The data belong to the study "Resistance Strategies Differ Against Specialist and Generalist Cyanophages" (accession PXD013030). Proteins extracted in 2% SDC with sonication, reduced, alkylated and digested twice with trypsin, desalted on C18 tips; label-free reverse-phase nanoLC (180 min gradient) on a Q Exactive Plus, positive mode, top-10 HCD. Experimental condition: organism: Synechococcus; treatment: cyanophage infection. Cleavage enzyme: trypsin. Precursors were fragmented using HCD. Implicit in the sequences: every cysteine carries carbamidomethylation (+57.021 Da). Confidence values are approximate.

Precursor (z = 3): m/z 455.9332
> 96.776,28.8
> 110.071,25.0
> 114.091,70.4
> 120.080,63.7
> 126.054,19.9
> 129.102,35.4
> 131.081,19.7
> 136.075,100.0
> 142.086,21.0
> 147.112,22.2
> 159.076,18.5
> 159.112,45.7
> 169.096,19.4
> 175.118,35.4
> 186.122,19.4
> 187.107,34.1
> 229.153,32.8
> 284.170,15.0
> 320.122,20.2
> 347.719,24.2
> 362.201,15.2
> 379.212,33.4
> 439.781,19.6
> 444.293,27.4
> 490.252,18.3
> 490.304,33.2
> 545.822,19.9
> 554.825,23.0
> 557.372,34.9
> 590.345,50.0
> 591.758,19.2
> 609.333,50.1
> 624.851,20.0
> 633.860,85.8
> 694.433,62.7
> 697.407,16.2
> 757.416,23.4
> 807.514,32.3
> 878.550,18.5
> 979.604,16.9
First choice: VSAETALHLAVVR
P(correct): 0.99
Matched intensity: 52%; Bond coverage: 10 of 12; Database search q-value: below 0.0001; Precursor neutral mass: 1364.778 Da; Order taken from the database: A10-V12
Peak assignments:
y1 175.118
y4 444.293
y5 557.372
y6 694.433
y6²⁺ 347.719
y7 807.514
y8 878.550
y8²⁺ 439.781
y9 979.604
y9²⁺ 490.304
y10²⁺ 554.825
y11²⁺ 590.345
y12²⁺ 633.860
b2 187.107
y10-H2O²⁺ 545.822
y12-H2O²⁺ 624.851
b2-H2O 169.096
a2 159.112
int SA-CO 131.081
int SA 159.076
immonium H 110.071